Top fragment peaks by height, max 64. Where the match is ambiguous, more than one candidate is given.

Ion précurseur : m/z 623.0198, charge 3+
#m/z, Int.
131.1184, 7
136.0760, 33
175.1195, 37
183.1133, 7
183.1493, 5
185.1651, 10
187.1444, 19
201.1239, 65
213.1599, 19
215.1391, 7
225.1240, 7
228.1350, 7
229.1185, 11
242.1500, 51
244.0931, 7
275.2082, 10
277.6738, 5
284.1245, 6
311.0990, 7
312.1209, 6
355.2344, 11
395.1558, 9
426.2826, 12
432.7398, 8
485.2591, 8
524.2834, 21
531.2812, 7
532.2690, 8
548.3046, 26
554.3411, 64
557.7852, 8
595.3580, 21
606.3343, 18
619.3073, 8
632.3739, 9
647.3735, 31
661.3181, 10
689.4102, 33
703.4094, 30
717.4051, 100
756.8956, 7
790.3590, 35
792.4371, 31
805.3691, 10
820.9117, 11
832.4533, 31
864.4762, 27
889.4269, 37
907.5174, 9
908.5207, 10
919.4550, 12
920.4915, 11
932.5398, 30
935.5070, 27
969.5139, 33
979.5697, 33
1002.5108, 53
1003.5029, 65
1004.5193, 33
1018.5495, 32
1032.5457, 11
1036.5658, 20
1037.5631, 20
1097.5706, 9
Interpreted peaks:
136.0760 immonium Y
275.2082 y2
277.6738 b4^2
426.2826 b3
432.7398 b6^2
531.2812 y5-17
548.3046 y5
554.3411 b4
647.3735 y6
689.4102 a5
717.4051 b5
864.4762 b6
907.5174 a7
908.5207 a7 iso1
932.5398 y9
935.5070 b7
1018.5495 b8-18
1036.5658 b8
1037.5631 b8 iso1
Peptide call: [Carbamidomethyl]-RVIQYFATIAVTGDKK
Conf.: 0.60
Neutral mass: 1866.038 Da

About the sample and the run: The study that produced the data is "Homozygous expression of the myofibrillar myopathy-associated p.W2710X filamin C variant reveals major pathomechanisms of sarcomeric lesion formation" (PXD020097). Sample species: Mus musculus. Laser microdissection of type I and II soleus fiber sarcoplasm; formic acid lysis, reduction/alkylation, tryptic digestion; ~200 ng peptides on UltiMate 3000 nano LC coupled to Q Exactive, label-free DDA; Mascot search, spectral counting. Conditions of this sample: material: soleus muscle fiber sarcoplasm, laser-microdissected; extract: tryptic digest. Proteins were subjected to digestion with trypsin. Instrument of acquisition: Q Exactive.